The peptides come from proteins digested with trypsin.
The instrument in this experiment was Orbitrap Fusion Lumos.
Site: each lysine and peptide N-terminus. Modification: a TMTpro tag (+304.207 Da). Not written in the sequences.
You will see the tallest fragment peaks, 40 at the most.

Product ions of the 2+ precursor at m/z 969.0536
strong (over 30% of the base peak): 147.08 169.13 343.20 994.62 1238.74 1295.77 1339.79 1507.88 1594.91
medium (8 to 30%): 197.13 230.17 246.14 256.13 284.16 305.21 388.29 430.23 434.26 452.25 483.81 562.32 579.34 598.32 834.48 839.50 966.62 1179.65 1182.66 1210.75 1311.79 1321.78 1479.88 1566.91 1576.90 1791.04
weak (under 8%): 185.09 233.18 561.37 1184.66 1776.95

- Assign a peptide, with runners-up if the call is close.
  {"EQKPFTPASPVQ": "99%"}

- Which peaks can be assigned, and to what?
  {"y1 +Q": 147.08, "y2 +V": 246.14, "y3 +P": 343.20, "y4 +S": 430.23, "y6 +PA": 598.32, "b1 +E": 434.26, "b2 +Q": 562.32, "b3 +K": 994.62, "b5 +PF": 1238.74, "b6 +T": 1339.79, "b8 +PA": 1507.88, "b9 +S": 1594.91, "b11 +PV": 1791.04, "b6-18": 1321.78, "b9-18": 1576.90, "a3": 966.62, "a5": 1210.75, "a6": 1311.79, "a8": 1479.88, "a9": 1566.91, "PV-28 internal": 169.13, "SP internal": 185.09, "PV internal": 197.13, "PAS internal": 256.13, "SPV internal": 284.16, "PASPV internal": 452.25, "QK internal": 561.37, "intact tag": 305.21}

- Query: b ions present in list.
  b1, b2, b3, b5, b6, b8, b9 and b11.

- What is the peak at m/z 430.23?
  Peak at m/z 430.23, assigned y4: the last 4 residues (SPVQ), charge 1+.

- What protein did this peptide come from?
  Calpastatin (Cast, P51125), residues 211 to 222.